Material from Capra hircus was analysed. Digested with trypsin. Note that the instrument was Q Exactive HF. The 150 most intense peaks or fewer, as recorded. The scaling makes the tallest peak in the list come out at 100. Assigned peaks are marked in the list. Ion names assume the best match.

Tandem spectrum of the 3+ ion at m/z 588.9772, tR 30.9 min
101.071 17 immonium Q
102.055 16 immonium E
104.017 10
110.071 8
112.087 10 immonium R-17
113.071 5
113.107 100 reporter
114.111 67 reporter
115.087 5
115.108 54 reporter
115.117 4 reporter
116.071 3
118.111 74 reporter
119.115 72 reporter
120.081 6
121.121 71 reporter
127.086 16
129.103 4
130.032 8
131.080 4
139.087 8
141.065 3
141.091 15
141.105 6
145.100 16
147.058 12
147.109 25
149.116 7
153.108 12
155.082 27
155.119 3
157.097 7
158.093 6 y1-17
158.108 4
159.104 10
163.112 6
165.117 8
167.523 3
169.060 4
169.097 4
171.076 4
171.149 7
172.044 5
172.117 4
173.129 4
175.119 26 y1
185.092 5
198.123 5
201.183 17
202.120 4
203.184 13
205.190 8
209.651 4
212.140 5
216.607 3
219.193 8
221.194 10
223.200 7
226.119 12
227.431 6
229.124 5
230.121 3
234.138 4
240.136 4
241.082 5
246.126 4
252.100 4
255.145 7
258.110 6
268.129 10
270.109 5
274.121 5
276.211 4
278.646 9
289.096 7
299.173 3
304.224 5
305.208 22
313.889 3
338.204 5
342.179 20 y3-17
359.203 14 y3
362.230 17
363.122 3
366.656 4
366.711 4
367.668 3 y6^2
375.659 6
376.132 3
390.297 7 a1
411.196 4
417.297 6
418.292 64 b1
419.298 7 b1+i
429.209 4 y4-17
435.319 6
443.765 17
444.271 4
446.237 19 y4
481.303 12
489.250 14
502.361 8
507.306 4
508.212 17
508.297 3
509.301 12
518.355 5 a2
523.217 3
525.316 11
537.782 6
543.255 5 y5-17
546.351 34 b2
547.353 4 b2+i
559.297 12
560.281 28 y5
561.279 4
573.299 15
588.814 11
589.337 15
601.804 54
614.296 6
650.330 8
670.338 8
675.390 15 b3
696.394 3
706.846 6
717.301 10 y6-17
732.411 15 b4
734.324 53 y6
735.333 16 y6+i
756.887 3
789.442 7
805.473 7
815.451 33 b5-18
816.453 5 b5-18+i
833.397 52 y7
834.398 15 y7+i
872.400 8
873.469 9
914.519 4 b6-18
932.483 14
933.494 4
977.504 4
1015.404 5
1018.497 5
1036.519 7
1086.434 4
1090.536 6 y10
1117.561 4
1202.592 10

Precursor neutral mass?
Evaluating 3 × (m/z − 1.00728) gives 1763.910 Da.

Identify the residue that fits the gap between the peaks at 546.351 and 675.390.
The residue matching the gap of 129.039 is glutamate (E), residue mass 129.043.

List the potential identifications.
* (+304.21)-LQEGTVVC(+71.04)NSPSR (good, 90%)